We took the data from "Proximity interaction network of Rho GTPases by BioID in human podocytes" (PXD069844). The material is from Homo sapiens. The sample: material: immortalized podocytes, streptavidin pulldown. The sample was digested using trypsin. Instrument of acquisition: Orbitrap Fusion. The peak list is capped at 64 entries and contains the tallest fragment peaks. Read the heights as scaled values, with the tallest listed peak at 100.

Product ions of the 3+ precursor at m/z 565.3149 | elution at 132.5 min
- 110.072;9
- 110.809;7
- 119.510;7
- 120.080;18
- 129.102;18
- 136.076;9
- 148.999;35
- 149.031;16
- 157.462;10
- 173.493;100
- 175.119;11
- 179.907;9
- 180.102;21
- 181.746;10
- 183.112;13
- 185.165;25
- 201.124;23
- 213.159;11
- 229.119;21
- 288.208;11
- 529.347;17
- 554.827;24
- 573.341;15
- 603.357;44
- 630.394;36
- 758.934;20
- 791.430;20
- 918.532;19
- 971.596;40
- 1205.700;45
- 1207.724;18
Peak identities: y1 +R = 175.12, y2 +L = 288.21, y4 +QL = 529.35, y5 +T = 630.39, y8 +DLI = 971.60, y9^2+ +H = 554.83, y10 +P = 1205.70, y10^2+ = 603.36, b2 +ID = 229.12, a2 = 201.12, H immonium = 110.07
First choice: IDLM(ox)PHDLITQLLR
Match confidence: 99%
Formula: C75H128N20O22S; Backbone bonds with an ion: 8 of 13; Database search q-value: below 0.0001; Protein match: Gamma-tubulin complex component 2 (TUBGCP2, Q9BSJ2); Residues: 575-588